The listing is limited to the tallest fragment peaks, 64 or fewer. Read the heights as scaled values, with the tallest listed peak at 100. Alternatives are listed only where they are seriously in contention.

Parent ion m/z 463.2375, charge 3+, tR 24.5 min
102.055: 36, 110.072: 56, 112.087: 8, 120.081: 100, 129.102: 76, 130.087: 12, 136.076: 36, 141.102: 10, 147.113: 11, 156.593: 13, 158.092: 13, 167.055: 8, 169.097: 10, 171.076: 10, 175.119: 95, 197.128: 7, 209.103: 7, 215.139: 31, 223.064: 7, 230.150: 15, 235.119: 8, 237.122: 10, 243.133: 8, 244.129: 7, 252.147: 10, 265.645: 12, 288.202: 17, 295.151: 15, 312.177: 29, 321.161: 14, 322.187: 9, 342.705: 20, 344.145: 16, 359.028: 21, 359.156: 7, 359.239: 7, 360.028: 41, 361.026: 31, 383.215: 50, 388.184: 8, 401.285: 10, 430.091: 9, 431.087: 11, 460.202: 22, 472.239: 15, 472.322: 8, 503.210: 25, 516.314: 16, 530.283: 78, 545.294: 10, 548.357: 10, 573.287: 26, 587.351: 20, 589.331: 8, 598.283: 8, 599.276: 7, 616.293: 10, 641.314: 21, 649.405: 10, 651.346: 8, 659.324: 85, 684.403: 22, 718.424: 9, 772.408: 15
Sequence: [+43.0058]-TKDDIIEFAHR (very high, 99%)
Precursor error: +1.1 ppm
Explained intensity: 57%
Bonds covered: 8 of 10
Source protein: Protein disulfide-isomerase TMX3 (TMX3, Q96JJ7)
Species: Homo sapiens
Fragment matches:
m/z 175.119: y_1
m/z 312.177: y_2
m/z 156.593: y_2^2
m/z 383.215: y_3
m/z 530.283: y_4
m/z 265.645: y_4^2
m/z 659.324: y_5
m/z 772.408: y_6
m/z 388.184: b_3
m/z 503.210: b_4
m/z 616.293: b_5
m/z 158.092: y_1-NH3
m/z 295.151: y_2-NH3
m/z 641.314: y_5-H2O
m/z 321.161: y_5-H2O^2
m/z 598.283: b_5-H2O
m/z 209.103: internal AH
m/z 215.139: internal IE-CO
m/z 243.133: internal IE
m/z 244.129: internal KD
m/z 344.145: internal DDI
m/z 359.156: internal KDD
m/z 472.239: internal KDDI
m/z 102.055: immonium E
m/z 110.072: immonium H
m/z 112.087: immonium R-NH3
m/z 120.081: immonium F

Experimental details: The sample comes from Homo sapiens. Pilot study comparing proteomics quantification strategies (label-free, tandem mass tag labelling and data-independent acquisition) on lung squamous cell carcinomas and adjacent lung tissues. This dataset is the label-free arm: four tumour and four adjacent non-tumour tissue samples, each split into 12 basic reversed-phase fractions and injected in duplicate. The sample: material: lung tissue; clinical group: lung squamous cell carcinoma tumor; method: label-free LC-MS/MS, Q Exactive, basic reversed-phase fractionation; fraction: bRPLC fraction 07. The digestion used trypsin. Fragmentation = HCD.